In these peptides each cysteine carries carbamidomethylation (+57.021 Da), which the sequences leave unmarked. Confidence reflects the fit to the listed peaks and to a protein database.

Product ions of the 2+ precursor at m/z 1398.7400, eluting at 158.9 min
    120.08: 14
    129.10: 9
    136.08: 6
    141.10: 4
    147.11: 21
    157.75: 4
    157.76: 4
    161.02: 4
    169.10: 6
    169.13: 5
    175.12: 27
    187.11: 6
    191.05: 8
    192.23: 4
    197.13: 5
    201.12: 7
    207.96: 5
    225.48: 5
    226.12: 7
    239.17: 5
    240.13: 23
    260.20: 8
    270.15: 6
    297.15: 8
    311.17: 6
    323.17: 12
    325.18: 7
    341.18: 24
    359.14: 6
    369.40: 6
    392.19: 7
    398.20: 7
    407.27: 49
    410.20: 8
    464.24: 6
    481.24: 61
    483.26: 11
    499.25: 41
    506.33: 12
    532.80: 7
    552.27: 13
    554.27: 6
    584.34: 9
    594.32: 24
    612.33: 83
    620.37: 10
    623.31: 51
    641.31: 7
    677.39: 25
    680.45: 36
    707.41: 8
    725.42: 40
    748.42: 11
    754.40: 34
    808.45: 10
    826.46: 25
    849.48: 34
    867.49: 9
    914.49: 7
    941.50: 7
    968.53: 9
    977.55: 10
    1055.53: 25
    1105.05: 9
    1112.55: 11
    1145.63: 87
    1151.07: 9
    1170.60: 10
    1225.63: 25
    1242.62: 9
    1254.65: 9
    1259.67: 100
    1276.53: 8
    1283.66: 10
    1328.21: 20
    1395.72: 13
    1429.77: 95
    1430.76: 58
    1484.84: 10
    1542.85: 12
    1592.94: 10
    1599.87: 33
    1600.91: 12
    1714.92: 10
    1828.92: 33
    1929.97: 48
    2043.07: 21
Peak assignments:
| m/z | ion |
|---|---|
| 147.11 | y1 +K |
| 260.20 | y2 +L |
| 407.27 | y3 +F |
| 506.33 | y4 +V |
| 620.37 | y5 +N |
| 677.39 | y6 +G |
| 748.42 | y7 +A |
| 849.48 | y8 +T |
| 977.55 | y9 +Q |
| 1145.63 | y11 +PA |
| 1259.67 | y12 +N |
| 1429.77 | y14 +GI |
| 1542.85 | y15 +I |
| 1599.87 | y16 +G |
| 1714.92 | y17 +D |
| 1828.92 | y18 +N |
| 1929.97 | y19 +T |
| 2043.07 | y20 +I |
| 240.13 | b2 +[Carbamyl]-VP |
| 311.17 | b3 +A |
| 483.26 | b5 +AT |
| 641.31 | b7 +SA |
| 754.40 | b8 +I |
| 867.49 | b9 +I |
| 968.53 | b10 +T |
| 1254.65 | b13 +NDG |
| 129.10 | y1-H2O |
| 552.27 | b6-H2O |
| 623.31 | b7-H2O |
| 141.10 | int PA-CO |
| 169.10 | int PA |
| 297.15 | int PAQ |
| 325.18 | int INP |
| 341.18 | int PAAT |
| 398.20 | int PAQT |
| 499.25 | int PAATSA |
| 120.08 | imm F |
What it could be:
- [Carbamyl]-VPAATSAIITNDGIGINPAQTAGNVFLK, 0.99
Formula: C123H202N34O40
Theoretical neutral mass: 2795.4818 Da
Precursor mass error: -5.8 ppm
Share of listed intensity explained: 56%
Cleavages seen: 22 of 27
Taxon: Homo sapiens

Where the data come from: This sample is of Homo sapiens origin. Recorded for this sample: run type: fraction series; strain: HEK293; material: cells; dose: 1 mg peptide; fraction: 01. Digestion: trypsin. MS2 fragmentation method: HCD.